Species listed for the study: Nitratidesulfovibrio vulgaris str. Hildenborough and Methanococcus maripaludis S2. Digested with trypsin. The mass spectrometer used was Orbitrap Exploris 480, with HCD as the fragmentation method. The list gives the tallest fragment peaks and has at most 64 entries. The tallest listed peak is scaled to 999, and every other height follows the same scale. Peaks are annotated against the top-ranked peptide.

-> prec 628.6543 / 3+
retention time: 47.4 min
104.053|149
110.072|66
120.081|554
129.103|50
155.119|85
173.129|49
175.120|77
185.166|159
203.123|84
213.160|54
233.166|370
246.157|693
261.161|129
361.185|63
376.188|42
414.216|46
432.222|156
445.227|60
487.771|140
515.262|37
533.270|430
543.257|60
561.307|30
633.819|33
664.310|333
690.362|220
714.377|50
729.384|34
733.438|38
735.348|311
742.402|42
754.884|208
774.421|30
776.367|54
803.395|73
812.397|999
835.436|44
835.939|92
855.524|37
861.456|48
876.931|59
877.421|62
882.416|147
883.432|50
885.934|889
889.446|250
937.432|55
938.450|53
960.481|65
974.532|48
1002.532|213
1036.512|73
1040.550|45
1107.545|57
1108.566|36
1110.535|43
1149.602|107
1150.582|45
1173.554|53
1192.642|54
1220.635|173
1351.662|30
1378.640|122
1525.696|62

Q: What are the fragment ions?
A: [(812.40, "y14(2+)"), (885.93, "y15(2+)"), (246.16, "y2"), (120.08, "F immonium"), (533.27, "y5"), (233.17, "a2"), (664.31, "y6"), (735.35, "y7"), (889.45, "b7"), (690.36, "y12(2+)"), (1002.53, "b8"), (754.88, "y13(2+)"), (1220.64, "b10"), (432.22, "y4"), (104.05, "M immonium"), (882.42, "y8"), (261.16, "b2"), (1149.60, "b9"), (175.12, "y1"), (803.40, "y14-H2O(2+)"), (361.19, "y3"), (877.42, "y15-NH3(2+)"), (445.23, "b7(2+)"), (876.93, "y15-H2O(2+)"), (1192.64, "a10"), (861.46, "a7"), (974.53, "a8"), (414.22, "y4-H2O"), (1110.54, "y10"), (376.19, "b3"), (515.26, "y5-H2O"), (633.82, "y11(2+)"), (774.42, "b6")]

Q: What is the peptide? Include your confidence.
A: IFDEIRDIFAMTADAR
Estimated probability: 99%
Other contenders: none

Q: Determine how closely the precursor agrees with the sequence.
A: Theoretical m/z = 628.6489, thus error = +8.7 ppm.

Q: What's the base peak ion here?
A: m/z 812.397, ion y14(2+), the last 14 residues (DEIRDIFAMTADAR), charge 2+.

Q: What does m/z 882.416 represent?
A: m/z 882.416 is assigned as y8, that is, the last 8 residues (FAMTADAR), charge 1+.